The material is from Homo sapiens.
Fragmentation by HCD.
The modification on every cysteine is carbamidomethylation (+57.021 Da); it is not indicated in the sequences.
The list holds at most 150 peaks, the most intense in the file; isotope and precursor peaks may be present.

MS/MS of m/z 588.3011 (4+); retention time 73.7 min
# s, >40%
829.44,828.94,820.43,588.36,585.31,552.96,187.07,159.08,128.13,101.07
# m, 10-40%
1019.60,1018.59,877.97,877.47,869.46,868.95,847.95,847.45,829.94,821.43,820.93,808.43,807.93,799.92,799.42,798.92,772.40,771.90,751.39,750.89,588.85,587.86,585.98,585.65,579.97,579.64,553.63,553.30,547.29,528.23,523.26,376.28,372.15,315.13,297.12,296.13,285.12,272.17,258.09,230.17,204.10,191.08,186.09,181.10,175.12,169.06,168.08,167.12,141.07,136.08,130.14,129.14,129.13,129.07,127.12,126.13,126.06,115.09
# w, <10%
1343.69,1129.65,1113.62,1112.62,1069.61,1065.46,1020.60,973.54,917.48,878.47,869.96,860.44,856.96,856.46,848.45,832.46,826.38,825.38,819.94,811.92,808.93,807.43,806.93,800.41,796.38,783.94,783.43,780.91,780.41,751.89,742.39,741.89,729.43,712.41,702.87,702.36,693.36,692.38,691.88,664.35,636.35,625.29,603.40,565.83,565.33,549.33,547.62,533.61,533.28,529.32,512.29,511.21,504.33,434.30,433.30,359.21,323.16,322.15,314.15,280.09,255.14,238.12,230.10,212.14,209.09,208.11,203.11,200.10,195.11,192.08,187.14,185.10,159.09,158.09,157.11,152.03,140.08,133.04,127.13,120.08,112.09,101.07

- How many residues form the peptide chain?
  21 residues in total.

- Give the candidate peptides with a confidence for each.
  1) DAQGQPPPCNRPGFVTVTRPR: high, 99%

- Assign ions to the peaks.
  101.07,immonium Q
112.09,immonium R-NH3
120.08,immonium F
133.04,immonium C(cam)
157.11,y1-H2O
158.09,y1-NH3
159.08,a2
169.06,b2-H2O
175.12,y1
187.07,b2
255.14,y2-NH3
272.17,y2
297.12,b3-H2O
314.15,internal QGQ
315.13,b3
372.15,b4
512.29,y4-NH3
528.23,internal PCNR
529.32,y4
552.96,y14 3+
553.30,y14 3+ 13C
553.63,y14 3+ 13C2
565.33,y10 2+
565.83,y10 2+ 13C
585.31,y15 3+
585.65,y15 3+ 13C
585.98,y15 3+ 13C2
625.29,internal PPCNR
691.88,y12-NH3 2+
692.38,y12-NH3 2+ 13C
712.41,y6-NH3
729.43,y6
771.90,y13-NH3 2+
772.40,y13-NH3 2+ 13C
780.41,y13 2+
780.91,y13 2+ 13C
819.94,y14-H2O 2+
820.43,y14-NH3 2+
820.93,y14-NH3 2+ 13C
821.43,y14-NH3 2+ 13C2
828.94,y14 2+
829.44,y14 2+ 13C
829.94,y14 2+ 13C2
868.95,y15-NH3 2+
869.46,y15-NH3 2+ 13C
869.96,y15-NH3 2+ 13C2
877.47,y15 2+
877.97,y15 2+ 13C
878.47,y15 2+ 13C2
917.48,y16-NH3 2+
1112.62,y10-NH3
1113.62,y10-NH3 13C
1129.65,y10

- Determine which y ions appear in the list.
  y1, y2, y4, y6, y10, y13, y14 and y15.

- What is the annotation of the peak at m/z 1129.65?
  The peak at m/z 1129.65 belongs to y10, i.e. the last 10 residues (PGFVTVTRPR), charge 1+.

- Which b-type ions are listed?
  b2, b3 and b4.

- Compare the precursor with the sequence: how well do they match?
  Calculated m/z 588.3013 implies an error of -0.3 ppm.